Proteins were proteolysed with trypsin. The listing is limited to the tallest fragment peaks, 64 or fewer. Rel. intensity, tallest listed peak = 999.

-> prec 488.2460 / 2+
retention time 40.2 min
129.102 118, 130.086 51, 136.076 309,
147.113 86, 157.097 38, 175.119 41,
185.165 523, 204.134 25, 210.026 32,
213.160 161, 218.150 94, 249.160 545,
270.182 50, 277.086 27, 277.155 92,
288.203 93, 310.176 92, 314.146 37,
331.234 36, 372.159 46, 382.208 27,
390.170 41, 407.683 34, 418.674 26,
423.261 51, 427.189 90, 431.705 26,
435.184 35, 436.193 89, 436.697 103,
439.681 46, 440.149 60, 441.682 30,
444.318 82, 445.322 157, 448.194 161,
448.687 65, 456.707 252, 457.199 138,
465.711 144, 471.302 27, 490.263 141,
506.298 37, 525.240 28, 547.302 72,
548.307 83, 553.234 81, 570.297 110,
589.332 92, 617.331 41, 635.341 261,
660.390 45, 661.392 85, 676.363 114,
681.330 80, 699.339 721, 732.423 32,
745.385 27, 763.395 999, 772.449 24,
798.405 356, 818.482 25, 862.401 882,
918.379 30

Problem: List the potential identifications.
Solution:
1. IYEM[Oxidation]LYK	99%

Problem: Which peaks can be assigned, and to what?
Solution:
862.401,y6
699.339,y5
249.160,a2
798.405,y6-CH4SO
136.076,immonium Y
635.341,y5-CH4SO
129.102,y1-H2O
570.297,y4
277.155,b2
310.176,y2
147.113,y1
553.234,b4
681.330,y5-H2O
440.149,internal YEM[Oxidation]
130.086,y1-NH3
423.261,y3
372.159,internal EM[Oxidation]L-H2O
390.170,internal EM[Oxidation]L
506.298,y4-CH4SO
525.240,a4
431.705,y6++

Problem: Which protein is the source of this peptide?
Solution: Acetyl-CoA synthetase (cbdbA1077, A0A916KMQ7), residues 642 to 648.

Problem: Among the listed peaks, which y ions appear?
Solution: y1, y2, y3, y4, y5 and y6.

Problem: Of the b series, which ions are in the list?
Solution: b2 and b4.

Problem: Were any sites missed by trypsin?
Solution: Zero missed sites.